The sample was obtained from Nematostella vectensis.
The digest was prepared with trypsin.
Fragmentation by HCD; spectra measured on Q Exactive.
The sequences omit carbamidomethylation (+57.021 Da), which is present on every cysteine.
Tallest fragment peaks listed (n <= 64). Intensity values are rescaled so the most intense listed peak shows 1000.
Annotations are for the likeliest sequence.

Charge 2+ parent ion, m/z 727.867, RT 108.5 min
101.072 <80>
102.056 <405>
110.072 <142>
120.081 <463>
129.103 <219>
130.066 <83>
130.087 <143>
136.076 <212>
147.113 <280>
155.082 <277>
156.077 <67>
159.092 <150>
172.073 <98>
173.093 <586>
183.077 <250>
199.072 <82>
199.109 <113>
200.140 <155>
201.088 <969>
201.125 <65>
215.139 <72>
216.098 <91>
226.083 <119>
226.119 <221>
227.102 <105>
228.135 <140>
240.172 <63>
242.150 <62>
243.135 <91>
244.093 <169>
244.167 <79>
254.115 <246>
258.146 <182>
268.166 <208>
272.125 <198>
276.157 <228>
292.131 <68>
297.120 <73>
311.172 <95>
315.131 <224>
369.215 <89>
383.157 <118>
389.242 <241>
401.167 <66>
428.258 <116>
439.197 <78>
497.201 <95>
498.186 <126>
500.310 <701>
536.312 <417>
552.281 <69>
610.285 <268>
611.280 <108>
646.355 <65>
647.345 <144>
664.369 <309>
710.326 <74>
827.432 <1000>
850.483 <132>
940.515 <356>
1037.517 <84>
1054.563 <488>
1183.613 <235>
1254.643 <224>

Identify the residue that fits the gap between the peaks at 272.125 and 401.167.
Measured gap 129.042 versus residue mass 129.043: a match to glutamate (E).

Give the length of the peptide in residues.
Length: 12 residues.

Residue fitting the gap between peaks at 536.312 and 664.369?
The residue mass of glutamine (Q) is 128.059, which matches the gap of 128.057.

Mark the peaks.
- immonium Q, 101.072
- a1, 102.056
- immonium F, 120.081
- y1-H2O, 129.103
- y1-NH3, 130.087
- immonium Y, 136.076
- y1, 147.113
- a2, 173.093
- b2-H2O, 183.077
- internal NL-CO, 200.140
- b2, 201.088
- internal LE-CO, 215.139
- internal EN-CO, 216.098
- internal EN-H2O, 226.083
- internal NL, 228.135
- internal LE, 243.135
- internal EN, 244.093
- b3-H2O, 254.115
- y2-H2O, 258.146
- b3, 272.125
- y2, 276.157
- internal YQ, 292.131
- internal AEN-H2O, 297.120
- internal AEN, 315.131
- b4-H2O, 383.157
- y3, 389.242
- b4, 401.167
- internal YQF, 439.197
- b5-H2O, 497.201
- b5-NH3, 498.186
- y4, 536.312
- internal LYQF, 552.281
- b6-H2O, 610.285
- y5-H2O, 646.355
- y5-NH3, 647.345
- y5, 664.369
- y6, 827.432
- y7, 940.515
- y8, 1054.563
- y9, 1183.613
- y10, 1254.643

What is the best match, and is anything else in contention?
EAAENLYQFLEK (confident, 99%)